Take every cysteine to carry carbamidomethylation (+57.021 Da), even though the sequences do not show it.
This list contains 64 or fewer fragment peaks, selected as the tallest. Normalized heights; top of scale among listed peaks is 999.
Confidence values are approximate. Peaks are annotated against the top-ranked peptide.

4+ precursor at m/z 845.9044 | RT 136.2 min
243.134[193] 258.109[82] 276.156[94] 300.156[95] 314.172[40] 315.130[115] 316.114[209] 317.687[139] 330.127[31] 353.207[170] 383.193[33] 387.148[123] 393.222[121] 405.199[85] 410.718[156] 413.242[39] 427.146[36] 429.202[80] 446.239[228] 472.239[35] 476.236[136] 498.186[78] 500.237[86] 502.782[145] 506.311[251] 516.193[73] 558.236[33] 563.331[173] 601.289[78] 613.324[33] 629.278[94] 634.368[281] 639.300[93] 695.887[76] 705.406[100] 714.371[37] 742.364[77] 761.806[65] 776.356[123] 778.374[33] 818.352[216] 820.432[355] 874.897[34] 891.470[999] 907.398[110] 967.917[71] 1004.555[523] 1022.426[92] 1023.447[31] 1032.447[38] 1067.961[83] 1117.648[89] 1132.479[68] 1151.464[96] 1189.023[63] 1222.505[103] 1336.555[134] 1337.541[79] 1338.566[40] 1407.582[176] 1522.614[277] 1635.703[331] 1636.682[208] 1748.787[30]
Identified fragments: 243.134 is internal LE, 258.109 is internal AAD, 276.156 is y2, 300.156 is internal DAI, 314.172 is internal LEA, 315.130 is internal NAE, 316.114 is internal AED, 317.687 is b7++, 330.127 is internal EAE, 353.207 is b8++, 393.222 is b4, 405.199 is y3, 410.718 is b9++, 413.242 is internal DAIL, 429.202 is internal EDAI, 446.239 is b10++, 476.236 is y4, 502.782 is b11++, 506.311 is b5, 563.331 is b6, 634.368 is b7, 639.300 is y5, 705.406 is b8, 761.806 is y13++, 776.356 is y6, 818.352 is y14++, 820.432 is b9, 874.897 is y15++, 891.470 is b10, 907.398 is y7, 967.917 is y17++, 1004.555 is b11, 1022.426 is y8, 1023.447 is y18-H2O++, 1032.447 is y18++, 1067.961 is y19++, 1117.648 is b12, 1132.479 is y20++, 1151.464 is y9, 1189.023 is y21++, 1222.505 is y10, 1336.555 is y11, 1407.582 is y12, 1522.614 is y13, 1635.703 is y14, 1748.787 is y15
Candidate: HAALIGAADAILEAEDAILDANAEDMHYAEEK
Confidence in the match: almost certain
Calculated monoisotopic mass: 3379.5878 Da | Mass error: +0.2 ppm | Intensity explained: 85% | Backbone bonds with an ion: 26 of 31 | Residues the ladder does not order: H1-L4, D16-A17, E31-K32

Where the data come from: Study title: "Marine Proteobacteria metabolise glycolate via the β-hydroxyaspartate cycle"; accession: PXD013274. organism=Paracoccus denitrificans PD1222. The protein sample was treated with trypsin for digestion. Data were collected on Q Exactive.